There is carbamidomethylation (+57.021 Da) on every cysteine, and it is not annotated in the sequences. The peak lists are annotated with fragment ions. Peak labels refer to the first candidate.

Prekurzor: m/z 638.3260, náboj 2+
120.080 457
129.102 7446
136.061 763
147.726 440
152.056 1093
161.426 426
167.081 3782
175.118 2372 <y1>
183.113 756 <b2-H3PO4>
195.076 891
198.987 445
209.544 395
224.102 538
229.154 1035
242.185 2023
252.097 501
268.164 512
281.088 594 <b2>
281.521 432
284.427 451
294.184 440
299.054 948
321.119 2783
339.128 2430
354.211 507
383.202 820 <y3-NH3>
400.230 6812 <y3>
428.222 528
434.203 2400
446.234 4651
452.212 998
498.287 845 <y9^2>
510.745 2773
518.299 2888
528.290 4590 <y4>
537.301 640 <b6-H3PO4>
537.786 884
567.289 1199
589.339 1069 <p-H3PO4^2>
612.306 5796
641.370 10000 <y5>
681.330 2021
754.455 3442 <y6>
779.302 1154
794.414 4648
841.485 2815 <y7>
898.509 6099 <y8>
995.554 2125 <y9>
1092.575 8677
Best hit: LS[Phospho]PGSIIQPQR (almost certain)
PTMs: phosphorylation on S2; Share of listed intensity explained: 39%; Bonds covered: 8 of 10; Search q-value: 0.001; Protein: Nuclear receptor corepressor 2 (NCOR2, Q9Y618); Organism: Homo sapiens; Order not shown by the fragments: L1-S2, P9-Q10

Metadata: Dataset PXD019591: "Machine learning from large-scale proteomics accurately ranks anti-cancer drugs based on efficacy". Sample source (organism): Homo sapiens. Experimental condition: material: cancer cell line. Digestion of the proteins employed trypsin. The mass spectrometer was Q Exactive Plus.